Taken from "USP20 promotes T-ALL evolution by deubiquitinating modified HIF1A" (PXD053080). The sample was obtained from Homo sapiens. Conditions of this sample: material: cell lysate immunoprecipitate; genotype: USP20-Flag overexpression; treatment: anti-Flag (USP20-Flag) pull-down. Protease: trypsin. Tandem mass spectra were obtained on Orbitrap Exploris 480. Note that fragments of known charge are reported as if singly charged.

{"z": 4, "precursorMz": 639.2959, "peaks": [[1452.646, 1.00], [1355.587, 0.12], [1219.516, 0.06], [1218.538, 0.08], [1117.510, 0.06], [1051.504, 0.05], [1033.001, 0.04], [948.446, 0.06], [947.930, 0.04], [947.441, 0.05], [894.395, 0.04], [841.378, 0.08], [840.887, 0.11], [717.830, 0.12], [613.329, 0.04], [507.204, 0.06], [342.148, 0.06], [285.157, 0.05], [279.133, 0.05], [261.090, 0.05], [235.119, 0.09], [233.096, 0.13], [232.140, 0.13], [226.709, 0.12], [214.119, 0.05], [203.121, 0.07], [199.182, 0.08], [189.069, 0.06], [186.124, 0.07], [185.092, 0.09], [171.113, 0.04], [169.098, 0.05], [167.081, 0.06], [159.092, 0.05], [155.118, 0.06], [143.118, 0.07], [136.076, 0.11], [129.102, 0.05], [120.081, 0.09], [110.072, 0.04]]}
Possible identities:
* EMVMGLNVLDPHTSHSWLC[Carbamidomethyl]DGR 90%
Formula: C108H168N32O34S3
Mass error: -0.7 ppm
Bonds covered: 8 of 21
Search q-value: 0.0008
Measured neutral mass: 2553.154 Da
Stretches of unproven order: E1-M2, V3-L6, N7-V8, L9-D10, T13-L18, C19-D20, G21-R22
Peak annotations:
1452.646,y12
233.096,a2
232.140,y2
1355.587,y11
717.830,y12-18^2
840.887,y14^2
235.119,internal-PH
1218.538,y10
143.118,internal-GL-28
186.124,internal-NV-28
342.148,b3-18
189.069,internal-MG
507.204,y4
947.441,y16^2
285.157,internal-GLN
261.090,b2
214.119,internal-NV
159.092,immonium W
110.072,immonium H
171.113,internal-GL